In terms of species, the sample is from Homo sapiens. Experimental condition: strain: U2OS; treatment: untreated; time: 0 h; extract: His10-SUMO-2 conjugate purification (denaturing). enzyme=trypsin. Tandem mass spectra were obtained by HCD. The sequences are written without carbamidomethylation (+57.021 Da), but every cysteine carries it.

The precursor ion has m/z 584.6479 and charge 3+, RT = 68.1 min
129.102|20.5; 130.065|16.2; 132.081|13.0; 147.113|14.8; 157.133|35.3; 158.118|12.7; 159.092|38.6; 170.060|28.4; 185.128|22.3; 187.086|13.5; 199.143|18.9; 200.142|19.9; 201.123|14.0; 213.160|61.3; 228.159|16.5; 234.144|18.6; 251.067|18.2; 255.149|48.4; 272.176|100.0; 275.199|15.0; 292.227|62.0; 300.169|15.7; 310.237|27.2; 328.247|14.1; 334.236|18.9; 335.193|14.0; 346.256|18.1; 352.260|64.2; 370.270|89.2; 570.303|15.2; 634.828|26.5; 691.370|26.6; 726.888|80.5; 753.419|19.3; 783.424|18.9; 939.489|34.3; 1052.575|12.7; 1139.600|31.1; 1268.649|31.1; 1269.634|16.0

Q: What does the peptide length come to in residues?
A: It contains 15 residues.

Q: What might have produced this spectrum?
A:
  WIAIESLADRVYTSK: 0.99

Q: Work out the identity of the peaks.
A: a2 at 272.176 | y13++ at 726.888 | immonium W at 159.092 | IA-CO internal at 157.133 | y8 at 939.489 | y11 at 1268.649 | y10 at 1139.600 | y12++ at 691.370 | y11++ at 634.828 | IA internal at 185.128 | y1-H2O at 129.102 | y6 at 753.419 | y14++ at 783.424 | y2 at 234.144 | b2 at 300.169 | y10++ at 570.303 | y1 at 147.113 | SL internal at 201.123 | y3 at 335.193 | y9 at 1052.575

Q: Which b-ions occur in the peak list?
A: b2.

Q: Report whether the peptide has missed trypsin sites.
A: missed=1; after R10.

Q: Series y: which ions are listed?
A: y1, y2, y3, y6, y8, y9, y10, y11, y12, y13 and y14.